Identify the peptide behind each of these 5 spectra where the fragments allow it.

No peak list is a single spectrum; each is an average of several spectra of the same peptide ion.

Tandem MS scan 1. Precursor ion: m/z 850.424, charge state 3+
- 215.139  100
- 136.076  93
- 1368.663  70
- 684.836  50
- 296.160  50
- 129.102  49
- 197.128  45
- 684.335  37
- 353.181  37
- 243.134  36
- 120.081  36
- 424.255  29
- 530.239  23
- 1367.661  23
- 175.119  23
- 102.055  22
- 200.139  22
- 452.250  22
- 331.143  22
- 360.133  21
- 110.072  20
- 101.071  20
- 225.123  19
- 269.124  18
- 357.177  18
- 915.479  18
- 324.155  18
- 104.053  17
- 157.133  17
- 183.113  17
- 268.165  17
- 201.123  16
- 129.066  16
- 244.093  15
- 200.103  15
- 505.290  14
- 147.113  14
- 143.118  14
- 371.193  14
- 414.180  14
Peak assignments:
y1 +R: 175.119
y4 +MAK: 505.290
b2 +EL: 243.134
b4 +AG: 371.193
b2-H2O: 225.123
b3-H2O: 296.160
b4-H2O: 353.181
b5-H2O: 452.250
a1: 102.055
a2: 215.139
int PPE: 324.155
int C[Carbamidomethyl]AV: 331.143
int AGC[Carbamidomethyl]A: 360.133
immonium M: 104.053
immonium Y: 136.076
Best hit: ELAGVAGC[Carbamidomethyl]AVAIAPPEM[Oxidation]YIDMAKR (toss-up)

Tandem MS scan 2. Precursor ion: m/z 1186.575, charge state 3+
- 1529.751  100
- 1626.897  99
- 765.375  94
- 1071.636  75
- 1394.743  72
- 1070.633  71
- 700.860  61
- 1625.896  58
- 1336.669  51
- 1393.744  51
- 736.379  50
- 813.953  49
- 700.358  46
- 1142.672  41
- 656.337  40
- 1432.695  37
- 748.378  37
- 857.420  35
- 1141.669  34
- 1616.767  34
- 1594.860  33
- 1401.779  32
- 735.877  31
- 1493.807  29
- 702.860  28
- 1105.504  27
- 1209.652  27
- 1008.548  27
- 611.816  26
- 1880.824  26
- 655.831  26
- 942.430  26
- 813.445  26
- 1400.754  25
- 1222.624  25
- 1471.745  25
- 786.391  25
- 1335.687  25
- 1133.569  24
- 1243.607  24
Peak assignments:
y10: 1133.569
y13 +PSD: 1432.695
y14 +P: 1529.751
y14++: 765.375
y15 +S: 1616.767
b10: 1222.624
b10++: 611.816
b11 +L: 1335.687
b12++ +C[Carbamidomethyl]: 748.378
y24-H2O++: 1336.669
Best hit: DM[Oxidation]IQNHLLQILC[Carbamidomethyl]MIAMSPPSDLSADSIRDEK (toss-up)

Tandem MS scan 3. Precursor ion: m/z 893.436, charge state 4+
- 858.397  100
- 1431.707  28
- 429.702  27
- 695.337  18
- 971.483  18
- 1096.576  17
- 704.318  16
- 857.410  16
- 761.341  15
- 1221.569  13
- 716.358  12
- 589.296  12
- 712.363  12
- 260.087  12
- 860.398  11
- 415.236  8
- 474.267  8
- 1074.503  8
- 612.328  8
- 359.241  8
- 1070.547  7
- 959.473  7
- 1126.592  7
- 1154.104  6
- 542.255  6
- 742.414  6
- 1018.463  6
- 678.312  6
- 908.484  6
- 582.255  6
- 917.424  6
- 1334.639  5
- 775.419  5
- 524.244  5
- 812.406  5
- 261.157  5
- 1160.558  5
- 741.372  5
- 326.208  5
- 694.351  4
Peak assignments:
y3 +AIR: 359.241
y4 +D: 474.267
y5 +D: 589.296
y6 +N[Deamidated]: 704.318
y7 +G: 761.341
y8 +P: 858.397
y8++: 429.702
y9 +I: 971.483
y10 +V: 1070.547
y13 +VDF: 1431.707
y13++: 716.358
b5: 542.255
b7 +GI: 712.363
b9 +PV: 908.484
b11 +FA: 1126.592
b5-H2O: 524.244
b6-NH3: 582.255
b7-H2O: 694.351
b7-NH3: 695.337
int PVFA: 415.236
Best hit: EANNLGIPVFAIVDTNSDPDGVDFVIPGN[Deamidated]DDAIR (very likely)
Matched intensity: 68%; Taxon: Escherichia coli

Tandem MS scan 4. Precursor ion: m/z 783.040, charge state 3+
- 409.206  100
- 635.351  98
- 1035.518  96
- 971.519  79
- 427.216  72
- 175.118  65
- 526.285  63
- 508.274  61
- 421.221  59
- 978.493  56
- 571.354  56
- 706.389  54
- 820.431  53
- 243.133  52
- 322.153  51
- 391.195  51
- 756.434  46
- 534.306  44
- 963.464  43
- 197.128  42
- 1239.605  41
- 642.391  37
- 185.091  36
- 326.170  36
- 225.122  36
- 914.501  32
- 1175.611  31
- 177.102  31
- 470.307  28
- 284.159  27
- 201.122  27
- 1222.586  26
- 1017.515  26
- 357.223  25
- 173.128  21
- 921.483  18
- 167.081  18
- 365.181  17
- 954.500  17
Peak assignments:
y1 +R: 175.118
y2 +M[Oxidation]: 322.153
y3 +V: 421.221
y4 +L: 534.306
y5 +T: 635.351
y6 +A: 706.389
y7 +N: 820.431
y8 +T: 921.483
y9 +G: 978.493
y10 +G: 1035.518
y12 +GF: 1239.605
b2 +E[Glu->pyro-Glu]L: 225.122
b3 +T: 326.170
b4 +T: 427.216
b5 +V: 526.285
y3-CH4SO: 357.223
y4-CH4SO: 470.307
y5-CH4SO: 571.354
y6-CH4SO: 642.391
y7-CH4SO: 756.434
y9-CH4SO: 914.501
y10-CH4SO: 971.519
y10-H2O: 1017.515
y12-CH4SO: 1175.611
y12-NH3: 1222.586
b4-H2O: 409.206
b5-H2O: 508.274
a2: 197.128
int TV-CO: 173.128
int TV: 201.122
Best hit: E[Glu->pyro-Glu]LTTVM[Oxidation]SNSFGFGGTNATLVM[Oxidation]R (near certain)
Matched intensity: 83%; Taxon: Escherichia coli

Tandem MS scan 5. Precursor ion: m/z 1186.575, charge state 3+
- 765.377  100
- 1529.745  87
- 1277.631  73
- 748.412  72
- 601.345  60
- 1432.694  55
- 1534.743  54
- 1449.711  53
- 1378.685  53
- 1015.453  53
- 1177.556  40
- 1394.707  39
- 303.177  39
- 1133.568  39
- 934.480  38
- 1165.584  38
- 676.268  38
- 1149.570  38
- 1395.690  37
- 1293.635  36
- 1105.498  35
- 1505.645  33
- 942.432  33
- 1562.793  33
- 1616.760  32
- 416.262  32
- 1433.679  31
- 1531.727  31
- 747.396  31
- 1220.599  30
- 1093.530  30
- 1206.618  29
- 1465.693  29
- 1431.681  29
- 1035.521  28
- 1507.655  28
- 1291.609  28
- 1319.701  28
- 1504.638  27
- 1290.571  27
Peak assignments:
y6: 747.396
y10: 1133.568
y13 +PSD: 1432.694
y14 +P: 1529.745
y14++: 765.377
y15 +S: 1616.760
b9: 1093.530
b10 +I: 1206.618
b11 +L: 1319.701
b26++: 1449.711
y13 isotope: 1433.679
Best hit: DMIQNHLLQILC[Carbamidomethyl]M[Oxidation]IAMSPPSDLSADSIRDEK (toss-up) / DMIQNHLLQILC[Carbamidomethyl]MIAM[Oxidation]SPPSDLSADSIRDEK (toss-up)
Taxon: Escherichia coli

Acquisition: Sampled organism(s): Escherichia coli. Tandem mass spectra were obtained by HCD.